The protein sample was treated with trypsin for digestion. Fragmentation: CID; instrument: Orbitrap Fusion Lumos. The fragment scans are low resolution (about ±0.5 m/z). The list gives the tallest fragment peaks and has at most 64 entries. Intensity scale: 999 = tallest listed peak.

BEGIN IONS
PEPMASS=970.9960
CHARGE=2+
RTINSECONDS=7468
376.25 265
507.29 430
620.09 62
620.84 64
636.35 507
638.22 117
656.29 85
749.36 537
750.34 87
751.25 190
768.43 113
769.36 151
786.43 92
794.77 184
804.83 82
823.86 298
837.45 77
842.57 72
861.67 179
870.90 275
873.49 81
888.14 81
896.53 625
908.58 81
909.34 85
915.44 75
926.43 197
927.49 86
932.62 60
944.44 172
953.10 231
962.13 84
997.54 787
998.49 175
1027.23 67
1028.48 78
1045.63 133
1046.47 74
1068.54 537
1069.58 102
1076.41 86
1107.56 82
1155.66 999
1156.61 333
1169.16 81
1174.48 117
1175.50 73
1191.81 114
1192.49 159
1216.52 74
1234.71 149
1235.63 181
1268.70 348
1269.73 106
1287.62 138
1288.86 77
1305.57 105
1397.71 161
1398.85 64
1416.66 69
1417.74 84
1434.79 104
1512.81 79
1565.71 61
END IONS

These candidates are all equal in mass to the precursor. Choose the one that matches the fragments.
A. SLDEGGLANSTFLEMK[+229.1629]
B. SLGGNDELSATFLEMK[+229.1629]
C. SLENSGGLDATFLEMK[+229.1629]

The answer is SLGGNDELSATFLEMK[+229.1629], option B. In terms of matched b and y ions, the counts are 15 for A, 22 for B and 16 for C.

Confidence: near certain, 99%
Fragment annotation: 376.25 (y(1)) | 507.29 (y(2)) | 636.35 (y(3)) | 656.29 (b(7)-NH3) | 749.36 (y(4)) | 750.34 (y(4) isotope) | 768.43 (b(8)-H2O) | 769.36 (b(8)-NH3) | 786.43 (b(8)) | 842.57 (y(13)++) | 870.90 (y(14)++) | 873.49 (b(9)) | 896.53 (y(5)) | 926.43 (b(10)-H2O) | 927.49 (b(10)-H2O isotope) | 944.44 (b(10)) | 962.13 (p-H2O++) | 997.54 (y(6)) | 998.49 (y(6) isotope) | 1028.48 (b(11)-NH3) | 1068.54 (y(7)) | 1069.58 (y(7) isotope) | 1155.66 (y(8)) | 1156.61 (y(8) isotope) | 1174.48 (b(12)-H2O) | 1192.49 (b(12)) | 1268.70 (y(9)) | 1269.73 (y(9) isotope) | 1287.62 (b(13)-H2O) | 1305.57 (b(13)) | 1397.71 (y(10)) | 1398.85 (y(10) isotope) | 1416.66 (b(14)-H2O) | 1434.79 (b(14)) | 1512.81 (y(11)) | 1565.71 (b(15))